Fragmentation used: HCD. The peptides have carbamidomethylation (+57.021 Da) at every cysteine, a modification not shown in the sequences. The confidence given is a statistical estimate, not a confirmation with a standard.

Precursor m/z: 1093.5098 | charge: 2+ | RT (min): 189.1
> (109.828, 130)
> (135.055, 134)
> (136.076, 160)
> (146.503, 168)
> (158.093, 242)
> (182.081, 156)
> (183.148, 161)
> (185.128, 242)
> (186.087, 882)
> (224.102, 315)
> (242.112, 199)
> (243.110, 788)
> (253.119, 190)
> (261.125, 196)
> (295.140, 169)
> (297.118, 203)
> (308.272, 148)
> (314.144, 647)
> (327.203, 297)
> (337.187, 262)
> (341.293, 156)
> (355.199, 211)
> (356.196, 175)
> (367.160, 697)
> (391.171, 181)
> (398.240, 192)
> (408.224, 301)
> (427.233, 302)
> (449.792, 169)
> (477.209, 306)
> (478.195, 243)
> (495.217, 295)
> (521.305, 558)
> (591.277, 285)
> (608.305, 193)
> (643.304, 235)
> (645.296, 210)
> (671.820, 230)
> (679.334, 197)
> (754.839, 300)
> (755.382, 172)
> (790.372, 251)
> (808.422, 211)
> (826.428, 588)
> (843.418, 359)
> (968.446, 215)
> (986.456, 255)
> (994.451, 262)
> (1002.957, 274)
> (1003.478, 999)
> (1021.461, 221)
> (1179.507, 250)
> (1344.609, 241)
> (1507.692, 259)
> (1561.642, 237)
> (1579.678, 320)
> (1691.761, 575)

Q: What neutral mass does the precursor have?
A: Evaluating 2 × (m/z − 1.00728) gives 2185.005 Da.

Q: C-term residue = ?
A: Tyrosine, i.e. Y.

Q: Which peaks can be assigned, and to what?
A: y1 at 182.081, y2 at 253.119, y3 at 367.160, y4 at 495.217, y5 at 608.305, y6 at 679.334, b3 at 242.112, b4 at 355.199, b8 at 755.382, b9 at 826.428, b10 at 986.456, b15 at 1507.692, y4-H2O at 477.209, y4-NH3 at 478.195, y5-NH3 at 591.277, b3-H2O at 224.102, b4-H2O at 337.187, b5-H2O at 408.224, b6-H2O at 521.305, b9-H2O at 808.422, b10-H2O at 968.446, a4 at 327.203, internal QNA at 314.144, imm. Y at 136.076

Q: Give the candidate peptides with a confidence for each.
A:
* GPSIALDTACSSSLM(+15.99)ALQNAY (confidence 0.99)

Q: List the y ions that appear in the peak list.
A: y1, y2, y3, y4, y5 and y6.